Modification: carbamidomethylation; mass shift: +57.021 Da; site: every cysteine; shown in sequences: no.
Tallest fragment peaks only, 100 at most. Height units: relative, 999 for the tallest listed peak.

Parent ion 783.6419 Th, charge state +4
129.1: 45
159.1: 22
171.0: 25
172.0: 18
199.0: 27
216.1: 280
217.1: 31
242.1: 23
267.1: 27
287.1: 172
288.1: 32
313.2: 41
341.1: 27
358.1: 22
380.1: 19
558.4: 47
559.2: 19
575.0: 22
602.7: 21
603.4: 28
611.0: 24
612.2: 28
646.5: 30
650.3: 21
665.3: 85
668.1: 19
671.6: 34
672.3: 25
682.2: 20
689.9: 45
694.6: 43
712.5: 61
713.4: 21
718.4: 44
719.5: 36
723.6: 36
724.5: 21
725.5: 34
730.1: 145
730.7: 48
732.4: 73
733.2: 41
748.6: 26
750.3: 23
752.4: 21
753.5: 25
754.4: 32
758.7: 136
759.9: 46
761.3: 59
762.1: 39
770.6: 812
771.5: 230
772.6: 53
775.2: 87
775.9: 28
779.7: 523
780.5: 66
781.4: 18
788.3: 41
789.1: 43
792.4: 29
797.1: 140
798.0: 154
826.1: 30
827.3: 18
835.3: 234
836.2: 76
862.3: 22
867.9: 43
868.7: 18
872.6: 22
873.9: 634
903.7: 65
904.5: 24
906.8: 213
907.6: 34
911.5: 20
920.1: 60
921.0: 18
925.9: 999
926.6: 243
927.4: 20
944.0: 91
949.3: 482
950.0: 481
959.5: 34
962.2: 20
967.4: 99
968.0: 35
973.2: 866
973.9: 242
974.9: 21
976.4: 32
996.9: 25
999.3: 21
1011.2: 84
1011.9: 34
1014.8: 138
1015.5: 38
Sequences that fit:
- TNAAGVNLNREWHEPTPERSPEVLCVR	99%
Matched intensity: 50%; Backbone bonds with an ion: 8 of 26; Precursor neutral mass: 3130.538 Da; Order taken from the database: T1-N2, G5-V6, N7-L8, N9-E14, P15-R19, S20-P21, E22-R27
Ions assigned: 925.9 [y_23+++]; 973.2 [y_25+++]; 770.6 [y_13++]; 873.9 [y_21+++]; 949.3 [y_24+++]; 216.1 [b_2]; 835.3 [y_14++ or y_20+++]; 287.1 [b_3]; 798.0 [y_19+++]; 797.1 [b_14++]; 775.2 [y_6]; 1011.2 [y_26+++ or b_10]; 959.5 [y_8]; 159.1 [immonium W]; 358.1 [b_4]

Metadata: The study covers Rhizobium sp. Leaf68 and Sphingomonas sp. Leaf257. The digest was prepared with trypsin. The instrument was Orbitrap Fusion, and the fragmentation method was HCD. The fragment scans are low resolution (about ±0.5 m/z).